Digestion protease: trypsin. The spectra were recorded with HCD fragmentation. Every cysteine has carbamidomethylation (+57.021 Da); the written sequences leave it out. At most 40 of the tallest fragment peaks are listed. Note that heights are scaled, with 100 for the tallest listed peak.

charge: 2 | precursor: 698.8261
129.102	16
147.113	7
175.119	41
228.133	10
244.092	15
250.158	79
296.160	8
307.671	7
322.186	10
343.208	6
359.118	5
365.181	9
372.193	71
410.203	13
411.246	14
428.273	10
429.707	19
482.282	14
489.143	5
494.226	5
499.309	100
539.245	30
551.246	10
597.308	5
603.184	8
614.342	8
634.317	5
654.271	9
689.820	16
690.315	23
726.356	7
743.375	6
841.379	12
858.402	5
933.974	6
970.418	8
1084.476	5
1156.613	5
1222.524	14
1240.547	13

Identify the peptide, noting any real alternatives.
1. [Gln->pyro-Glu]-QALNEDEDAPRR, 0.99

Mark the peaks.
y1 175.119, int(LN) 228.133, int(NE) 244.092, b3 296.160, int(NED) 359.118, y6(2+) 372.193, b4 410.203, y3-NH3 411.246, y3 428.273, y7(2+) 429.707, y4-NH3 482.282, int(EDED) 489.143, y8(2+) 494.226, y4 499.309, b5 539.245, y9(2+) 551.246, y5-NH3 597.308, b6 654.271, precursor-H2O(2+) 689.820, precursor-NH3(2+) 690.315, y6-NH3 726.356, y6 743.375, y7-NH3 841.379, y7 858.402, y8-NH3 970.418, b11 1222.524

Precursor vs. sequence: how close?
Using the theoretical m/z of 698.8262, one obtains an error of -0.2 ppm.

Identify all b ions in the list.
b3, b4, b5, b6 and b11.

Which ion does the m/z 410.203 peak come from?
m/z 410.203 is assigned as b4, that is, the first 4 residues (QALN), charge 1+.

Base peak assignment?
Ion y4 is the peak at m/z 499.309: the last 4 residues (APRR), charge 1+.